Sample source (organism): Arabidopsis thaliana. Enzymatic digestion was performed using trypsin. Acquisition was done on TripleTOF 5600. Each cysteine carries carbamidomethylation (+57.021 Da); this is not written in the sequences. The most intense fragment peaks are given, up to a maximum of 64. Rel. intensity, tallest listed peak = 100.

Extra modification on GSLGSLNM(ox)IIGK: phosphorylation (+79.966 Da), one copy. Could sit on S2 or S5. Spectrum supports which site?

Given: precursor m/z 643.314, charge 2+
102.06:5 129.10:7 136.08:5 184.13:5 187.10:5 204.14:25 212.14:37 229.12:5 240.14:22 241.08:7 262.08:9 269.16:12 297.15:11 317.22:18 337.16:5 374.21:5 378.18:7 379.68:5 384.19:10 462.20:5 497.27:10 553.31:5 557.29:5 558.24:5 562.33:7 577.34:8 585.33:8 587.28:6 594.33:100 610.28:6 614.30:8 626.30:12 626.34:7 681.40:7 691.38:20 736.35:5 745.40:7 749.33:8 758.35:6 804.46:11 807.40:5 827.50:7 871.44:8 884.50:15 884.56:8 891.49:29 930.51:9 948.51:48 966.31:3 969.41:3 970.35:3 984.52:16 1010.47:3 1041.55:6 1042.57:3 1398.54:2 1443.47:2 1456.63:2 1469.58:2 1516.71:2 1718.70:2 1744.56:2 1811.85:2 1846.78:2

For y8 at 891.49 and y9 at 948.51, S2 gives a match and placement on S5 gives none. The site is S2, that is, GS(ph)LGSLNM(ox)IIGK.

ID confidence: 99%
Peaks accounted for:
187.10 y2-NH3
204.14 y2
240.14 b3-H3PO4
262.08 int(NM(ox))
297.15 b4-H3PO4
317.22 y3
374.21 int(M(ox)II)
384.19 b5-H3PO4
462.20 int(SLNM(ox))
497.27 b6-H3PO4
577.34 y5
594.33 prec-H3PO4²⁺
691.38 y6
758.35 b8-H3PO4
804.46 y7
827.50 y8-CH4SO
871.44 b9-H3PO4
891.49 y8
930.51 y9-H2O
948.51 y9
969.41 b9
984.52 b10-H3PO4
1041.55 b11-H3PO4